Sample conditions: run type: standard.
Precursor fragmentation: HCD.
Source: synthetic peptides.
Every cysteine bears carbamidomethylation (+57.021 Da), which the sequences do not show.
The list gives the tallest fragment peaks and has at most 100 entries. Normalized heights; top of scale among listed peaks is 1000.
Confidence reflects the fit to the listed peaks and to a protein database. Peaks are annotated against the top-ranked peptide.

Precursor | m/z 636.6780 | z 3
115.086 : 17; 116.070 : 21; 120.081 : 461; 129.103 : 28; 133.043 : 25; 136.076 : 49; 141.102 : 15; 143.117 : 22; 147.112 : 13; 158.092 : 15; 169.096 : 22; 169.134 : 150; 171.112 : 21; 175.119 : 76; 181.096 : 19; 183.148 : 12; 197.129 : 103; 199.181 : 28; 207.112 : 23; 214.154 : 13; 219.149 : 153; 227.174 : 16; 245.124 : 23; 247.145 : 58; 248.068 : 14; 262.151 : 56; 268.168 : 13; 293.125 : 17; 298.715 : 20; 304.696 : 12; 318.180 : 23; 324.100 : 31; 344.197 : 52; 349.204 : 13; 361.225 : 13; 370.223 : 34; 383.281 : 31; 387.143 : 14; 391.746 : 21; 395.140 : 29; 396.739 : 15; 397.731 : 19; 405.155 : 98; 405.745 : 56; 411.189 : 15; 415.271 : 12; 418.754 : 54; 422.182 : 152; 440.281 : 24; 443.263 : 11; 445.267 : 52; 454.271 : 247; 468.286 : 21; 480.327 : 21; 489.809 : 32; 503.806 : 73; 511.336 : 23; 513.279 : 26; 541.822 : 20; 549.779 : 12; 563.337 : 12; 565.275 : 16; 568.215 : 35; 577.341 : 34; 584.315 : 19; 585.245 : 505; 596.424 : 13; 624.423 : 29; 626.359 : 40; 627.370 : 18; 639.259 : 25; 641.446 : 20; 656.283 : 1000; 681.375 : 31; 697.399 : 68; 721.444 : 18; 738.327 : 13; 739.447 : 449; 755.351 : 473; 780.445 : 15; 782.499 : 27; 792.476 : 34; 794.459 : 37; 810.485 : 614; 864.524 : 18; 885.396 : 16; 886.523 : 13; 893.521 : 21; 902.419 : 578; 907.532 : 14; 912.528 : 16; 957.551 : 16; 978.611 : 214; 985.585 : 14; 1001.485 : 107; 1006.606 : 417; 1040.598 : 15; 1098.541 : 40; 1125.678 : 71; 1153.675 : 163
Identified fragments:
- y1+ +R, 175.12
- y2+ +S, 262.15
- y3+ +C, 422.18
- y4+ +Y, 585.25
- y4++, 293.13
- y5+ +A, 656.28
- y6+ +V, 755.35
- y7+ +F, 902.42
- y8+ +V, 1001.49
- y9+ +P, 1098.54
- y9++, 549.78
- b2+ +LL, 227.17
- b3+ +R, 383.28
- b4+ +Q, 511.34
- b5+ +L, 624.42
- b6+ +D, 739.45
- b6++, 370.22
- b7+ +A, 810.49
- b7++, 405.75
- b8+ +P, 907.53
- b8++, 454.27
- b9+ +V, 1006.61
- b9++, 503.81
- b10+ +F, 1153.68
- b10++, 577.34
- y1-NH3+, 158.09
- y2-NH3+, 245.12
- y3-NH3+, 405.16
- y4-NH3+, 568.22
- y5-NH3+, 639.26
- y6-NH3+, 738.33
- y7-NH3+, 885.40
- b6-H2O++, 361.23
- b7-H2O+, 792.48
- b7-H2O++, 396.74
- b8-H2O++, 445.27
- a2+, 199.18
- a5+, 596.42
- a9+, 978.61
- a10+, 1125.68
- int AP-CO, 141.10
- int VA-CO, 143.12
- int AP, 169.10
- int PV-CO, 169.13
- int VA, 171.11
- int PV, 197.13
- int VF-CO, 219.15
- int VF, 247.15
- int CS, 248.07
- int APV, 268.17
- int FVA, 318.18
- int YC, 324.10
- int PVF, 344.20
- int AYC, 395.14
- int PVFV, 443.26
- int RQLD, 513.28
- F immonium, 120.08
- C(cam) immonium, 133.04
- Y immonium, 136.08
Top candidate: LLRQLDAPVFVAYCSR
Conf.: 99%
Elemental formula: C86H138N24O23S; Calculated monoisotopic mass: 1907.0087 Da; Cleavages seen: 14 of 15; Residues the ladder does not order: none